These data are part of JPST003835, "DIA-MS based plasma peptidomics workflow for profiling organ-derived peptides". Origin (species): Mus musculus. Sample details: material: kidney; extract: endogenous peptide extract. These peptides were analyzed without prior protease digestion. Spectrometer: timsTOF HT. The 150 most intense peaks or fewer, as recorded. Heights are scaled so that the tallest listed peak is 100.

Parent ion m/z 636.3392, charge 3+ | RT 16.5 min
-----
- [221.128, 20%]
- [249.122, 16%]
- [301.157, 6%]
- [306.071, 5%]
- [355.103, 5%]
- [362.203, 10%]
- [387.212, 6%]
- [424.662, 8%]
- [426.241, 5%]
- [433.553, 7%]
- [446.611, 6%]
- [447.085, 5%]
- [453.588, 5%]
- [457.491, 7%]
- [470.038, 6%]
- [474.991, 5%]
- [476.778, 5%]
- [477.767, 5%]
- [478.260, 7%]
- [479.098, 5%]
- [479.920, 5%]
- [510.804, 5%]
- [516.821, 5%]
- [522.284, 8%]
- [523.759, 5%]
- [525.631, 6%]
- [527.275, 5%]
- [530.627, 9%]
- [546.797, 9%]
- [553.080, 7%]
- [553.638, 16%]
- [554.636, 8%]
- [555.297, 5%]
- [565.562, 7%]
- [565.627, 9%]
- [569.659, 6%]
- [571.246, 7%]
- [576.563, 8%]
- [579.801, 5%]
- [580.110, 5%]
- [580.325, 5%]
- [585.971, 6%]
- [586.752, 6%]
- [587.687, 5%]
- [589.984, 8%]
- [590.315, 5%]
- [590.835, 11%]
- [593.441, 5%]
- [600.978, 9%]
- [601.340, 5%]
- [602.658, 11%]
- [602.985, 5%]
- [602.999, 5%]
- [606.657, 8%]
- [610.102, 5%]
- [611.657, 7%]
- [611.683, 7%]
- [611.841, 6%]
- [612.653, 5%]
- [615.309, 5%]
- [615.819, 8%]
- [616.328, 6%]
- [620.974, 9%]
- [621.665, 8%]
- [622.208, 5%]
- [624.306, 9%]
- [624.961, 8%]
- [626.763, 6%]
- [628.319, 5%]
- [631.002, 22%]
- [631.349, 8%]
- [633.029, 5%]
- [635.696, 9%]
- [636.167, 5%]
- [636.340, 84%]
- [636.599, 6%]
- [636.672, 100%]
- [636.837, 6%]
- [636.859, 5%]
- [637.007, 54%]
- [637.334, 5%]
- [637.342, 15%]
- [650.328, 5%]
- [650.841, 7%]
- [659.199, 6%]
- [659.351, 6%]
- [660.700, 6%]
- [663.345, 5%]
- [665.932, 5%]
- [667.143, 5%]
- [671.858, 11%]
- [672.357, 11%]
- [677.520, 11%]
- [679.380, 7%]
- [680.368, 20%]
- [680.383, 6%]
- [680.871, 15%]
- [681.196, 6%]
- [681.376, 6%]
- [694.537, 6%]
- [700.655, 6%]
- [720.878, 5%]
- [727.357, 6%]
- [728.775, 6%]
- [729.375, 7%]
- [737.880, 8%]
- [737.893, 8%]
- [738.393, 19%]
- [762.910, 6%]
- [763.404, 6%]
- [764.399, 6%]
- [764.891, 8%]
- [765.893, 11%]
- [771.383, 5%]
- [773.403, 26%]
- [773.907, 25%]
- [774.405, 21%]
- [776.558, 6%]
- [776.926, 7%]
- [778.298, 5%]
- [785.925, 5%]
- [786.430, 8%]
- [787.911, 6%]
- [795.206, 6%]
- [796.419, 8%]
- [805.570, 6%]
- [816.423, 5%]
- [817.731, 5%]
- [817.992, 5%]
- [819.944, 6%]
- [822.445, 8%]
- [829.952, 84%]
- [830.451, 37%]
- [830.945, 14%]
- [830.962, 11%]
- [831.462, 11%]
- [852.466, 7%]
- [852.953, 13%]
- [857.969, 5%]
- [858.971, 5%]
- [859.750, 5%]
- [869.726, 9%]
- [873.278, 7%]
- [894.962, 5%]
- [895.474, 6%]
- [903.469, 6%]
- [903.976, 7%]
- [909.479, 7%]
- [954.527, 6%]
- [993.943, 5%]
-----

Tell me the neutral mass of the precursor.
1905.996 Da; that is (m/z − 1.00728) times 3.

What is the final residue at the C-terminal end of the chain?
Alanine, symbol A.

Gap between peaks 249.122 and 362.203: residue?
A difference of 113.081 is observed; it matches leucine or isoleucine (L/I), residue mass 113.084.

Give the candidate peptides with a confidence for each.
TFIADHIRHHAKYLNA
Reliability: very strong

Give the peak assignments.
221.128: a2
249.122: b2
362.203: b3
477.767: b8²⁺
546.797: y9-NH3²⁺
555.297: y9²⁺
602.658: y15³⁺
611.841: y10²⁺
636.340: precursor³⁺
636.672: precursor³⁺+i
637.007: precursor³⁺+2i
637.342: precursor³⁺+3i
650.328: b11²⁺
671.858: y11-NH3²⁺
672.357: y11-NH3²⁺+i
679.380: y6
680.368: y11²⁺
680.383: y6+i
680.871: y11²⁺+i
681.376: y11²⁺+2i
729.375: y12-NH3²⁺
737.893: y12²⁺
764.891: y13-NH3²⁺
773.403: y13²⁺
773.907: y13²⁺+i
774.405: y13²⁺+2i
816.423: y7
829.952: y14²⁺
830.451: y14²⁺+i
830.945: y14²⁺+2i
852.466: b14²⁺
894.962: y15-NH3²⁺
903.469: y15²⁺
903.976: y15²⁺+i
909.479: b15²⁺
954.527: b8